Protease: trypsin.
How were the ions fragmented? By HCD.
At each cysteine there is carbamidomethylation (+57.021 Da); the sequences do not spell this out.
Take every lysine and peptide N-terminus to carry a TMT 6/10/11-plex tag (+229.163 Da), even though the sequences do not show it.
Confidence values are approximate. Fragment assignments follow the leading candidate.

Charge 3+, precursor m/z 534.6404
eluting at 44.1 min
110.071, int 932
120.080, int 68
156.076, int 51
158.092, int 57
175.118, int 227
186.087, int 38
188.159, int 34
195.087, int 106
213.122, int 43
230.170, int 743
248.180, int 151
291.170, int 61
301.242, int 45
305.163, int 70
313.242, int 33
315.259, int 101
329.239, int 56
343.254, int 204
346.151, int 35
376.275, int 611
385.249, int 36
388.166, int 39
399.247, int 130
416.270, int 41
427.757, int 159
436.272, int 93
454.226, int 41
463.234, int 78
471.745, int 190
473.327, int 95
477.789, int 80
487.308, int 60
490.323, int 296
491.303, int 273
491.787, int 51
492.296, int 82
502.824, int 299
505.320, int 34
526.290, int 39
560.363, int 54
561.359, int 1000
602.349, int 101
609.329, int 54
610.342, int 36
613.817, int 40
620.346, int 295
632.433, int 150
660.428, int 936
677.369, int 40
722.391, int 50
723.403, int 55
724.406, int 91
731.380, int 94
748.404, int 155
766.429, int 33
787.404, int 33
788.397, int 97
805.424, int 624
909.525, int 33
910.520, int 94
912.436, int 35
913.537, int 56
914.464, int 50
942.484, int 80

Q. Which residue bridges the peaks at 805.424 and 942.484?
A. The gap comes to 137.060. The residue that fits is histidine (H), residue mass 137.059.

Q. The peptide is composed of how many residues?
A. Residue count: 10.

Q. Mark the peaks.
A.
m/z 376.275: y(1) +K
m/z 491.303: y(2) +D
m/z 620.346: y(3) +E
m/z 748.404: y(4) +Q
m/z 805.424: y(5) +G
m/z 942.484: y(6) +H
m/z 471.745: y(6)++
m/z 343.254: b(1) +I
m/z 490.323: b(2) +F
m/z 561.359: b(3) +A
m/z 660.428: b(4) +V
m/z 399.247: b(5)++ +H
m/z 427.757: b(6)++ +G
m/z 491.787: b(7)++ +Q
m/z 613.817: b(9)++ +ED
m/z 731.380: y(4)-NH3
m/z 788.397: y(5)-NH3
m/z 463.234: y(6)-NH3++
m/z 315.259: a(1)
m/z 632.433: a(4)
m/z 158.092: internal GQ-CO
m/z 186.087: internal GQ
m/z 195.087: internal HG
m/z 110.071: imm. H
m/z 120.080: imm. F
m/z 230.170: tag ion

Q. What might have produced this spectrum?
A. IFAVHGQEDK
Est. probability: 0.99
Close rivals: -

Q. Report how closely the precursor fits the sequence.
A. The calculated m/z equals 534.6399; accordingly, the error equals +0.9 ppm.